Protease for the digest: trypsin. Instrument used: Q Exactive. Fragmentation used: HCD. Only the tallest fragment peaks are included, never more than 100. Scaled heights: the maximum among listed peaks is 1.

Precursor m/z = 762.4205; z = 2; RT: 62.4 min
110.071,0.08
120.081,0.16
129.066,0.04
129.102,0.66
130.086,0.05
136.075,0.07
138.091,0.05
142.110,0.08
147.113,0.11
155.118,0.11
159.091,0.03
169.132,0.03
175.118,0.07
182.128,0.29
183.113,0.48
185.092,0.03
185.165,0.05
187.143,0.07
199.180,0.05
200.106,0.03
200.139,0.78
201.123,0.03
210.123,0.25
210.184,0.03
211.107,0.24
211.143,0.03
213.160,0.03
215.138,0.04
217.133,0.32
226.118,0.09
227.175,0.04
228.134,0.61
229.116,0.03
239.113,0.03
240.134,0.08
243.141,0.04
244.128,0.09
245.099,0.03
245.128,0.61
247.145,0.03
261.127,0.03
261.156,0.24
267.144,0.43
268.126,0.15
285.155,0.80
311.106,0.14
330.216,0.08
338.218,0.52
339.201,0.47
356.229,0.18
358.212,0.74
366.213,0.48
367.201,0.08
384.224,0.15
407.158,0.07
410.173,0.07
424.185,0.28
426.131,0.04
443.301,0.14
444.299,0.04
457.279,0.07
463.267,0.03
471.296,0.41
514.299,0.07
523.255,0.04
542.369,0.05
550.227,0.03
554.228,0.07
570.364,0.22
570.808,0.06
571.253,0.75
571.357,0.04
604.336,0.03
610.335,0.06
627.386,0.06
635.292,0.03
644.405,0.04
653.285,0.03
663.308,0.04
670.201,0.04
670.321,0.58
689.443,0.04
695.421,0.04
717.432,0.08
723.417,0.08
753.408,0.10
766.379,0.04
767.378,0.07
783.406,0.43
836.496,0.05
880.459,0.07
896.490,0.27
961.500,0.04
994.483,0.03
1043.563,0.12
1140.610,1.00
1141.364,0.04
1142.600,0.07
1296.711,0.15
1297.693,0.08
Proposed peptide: QVGVPFIIVFM(+31.99)NK
Match probability: 90%
Alternative assignments: none in contention
Elemental formula: C72H114N16O18S
Theoretical neutral mass: 1522.8218 Da
Precursor mass error: +3.1 ppm
Share of listed intensity explained: 75%
Cleavages seen: 11 of 12
What each peak is: 1140.610 [y9], 285.155 [b3], 200.139 [a2], 571.253 [y4], 358.212 [int. PFI], 129.102 [y1-H2O], 245.128 [int. PF], 228.134 [b2], 670.321 [y5], 366.213 [b4-H2O], 783.406 [y6], 267.144 [b3-H2O], 471.296 [int. PFII], 217.133 [int. PF-CO], 424.185 [y3], 896.490 [y7], 210.123 [b2-H2O], 211.107 [b2-NH3], 261.156 [y2], 570.364 [int. PFIIV], 356.229 [a4], 120.081 [immonium F], 1296.711 [y11], 268.126 [b3-NH3], 384.224 [b4], 311.106 [int. FM(+31.99)], 1043.563 [y8], 147.113 [y1], 753.408 [precursor-H2O^2], 244.128 [y2-NH3], 367.201 [b4-NH3], 717.432 [int. PFIIVF], 723.417 [b7-H2O], 410.173 [int. VFM(+31.99)], 407.158 [y3-NH3], 457.279 [int. VPFI], 554.228 [y4-NH3], 610.335 [b6-H2O], 570.808 [y9^2], 130.086 [y1-NH3], 836.496 [b8-H2O], 185.165 [int. IV-CO], 199.180 [int. II-CO], 766.379 [y6-NH3], 523.255 [int. IVFM(+31.99)], 227.175 [int. II], 247.145 [int. VF], 213.160 [int. IV], 463.267 [b5-H2O]